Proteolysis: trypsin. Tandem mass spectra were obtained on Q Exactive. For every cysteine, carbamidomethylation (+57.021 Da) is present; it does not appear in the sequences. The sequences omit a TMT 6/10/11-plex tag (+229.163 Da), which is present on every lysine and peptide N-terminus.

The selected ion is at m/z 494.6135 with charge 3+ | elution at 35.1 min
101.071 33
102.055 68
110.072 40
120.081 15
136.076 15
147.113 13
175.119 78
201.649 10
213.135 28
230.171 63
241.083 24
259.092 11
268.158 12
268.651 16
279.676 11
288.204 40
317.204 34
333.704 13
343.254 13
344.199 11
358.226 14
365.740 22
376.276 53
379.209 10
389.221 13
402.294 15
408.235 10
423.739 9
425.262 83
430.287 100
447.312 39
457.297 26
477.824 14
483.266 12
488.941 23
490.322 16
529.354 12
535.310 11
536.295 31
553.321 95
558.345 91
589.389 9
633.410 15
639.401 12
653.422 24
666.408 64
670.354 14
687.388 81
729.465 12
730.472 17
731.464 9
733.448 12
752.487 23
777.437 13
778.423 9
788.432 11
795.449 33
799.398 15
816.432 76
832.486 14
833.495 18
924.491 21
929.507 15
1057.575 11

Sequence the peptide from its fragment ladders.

A precursor at m/z 494.6135 with charge 3+ means a neutral mass of 1480.819 Da.

Reading the y ions from the C-terminus, with water plus a proton (19.018) as the start:
y1 175.119: +156.101 = R
y2 288.204: +113.085 = L/I
y3 425.262: +137.058 = H
y4 553.321: +128.059 = Q
y5 666.408: +113.087 = L/I
y6 795.449: +129.041 = E
y7 924.491: +129.042 = E
Final y -> MH+: 557.33 = unidentified residues

With a proton (1.007) as the starting point, the b ladder from the N-terminus reads:
b1 317.204: +316.197 = S with the terminal +229.16
b2 430.287: +113.083 = L/I
b3 558.345: +128.058 = Q
b4 687.388: +129.043 = E
b5 816.432: +129.044 = E
b6 929.507: +113.075 = L/I
b7 1057.575: +128.068 = Q
What remains between the final b ion and the whole peptide (MH+, less water)? 406.24 = unidentified residues

The assignment is SIQEELQHLR, and calculation gives its mass as 1480.820 Da. The steps do not tell L from I, so the letters chosen there are not shown by the ladders.

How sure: near certain, 99%
Marked peaks: 101.071: Imm-Q, 102.055: Imm-E, 110.072: Imm-H, 175.119: y1, 213.135: y3^2, 230.171: tag ion, 241.083: int EE-H2O, 259.092: int EE, 268.651: y4-NH3^2, 288.204: y2, 317.204: b1, 333.704: y5^2, 379.209: int LQH, 389.221: y6-H2O^2, 402.294: a2, 408.235: y3-NH3, 425.262: y3, 430.287: b2, 488.941: parent-NH3^3, 535.310: y4-H2O, 536.295: y4-NH3, 553.321: y4, 558.345: b3, 666.408: y5, 687.388: b4, 777.437: y6-H2O, 778.423: y6-NH3, 788.432: a5, 795.449: y6, 799.398: b5-NH3, 816.432: b5, 924.491: y7, 929.507: b6, 1057.575: b7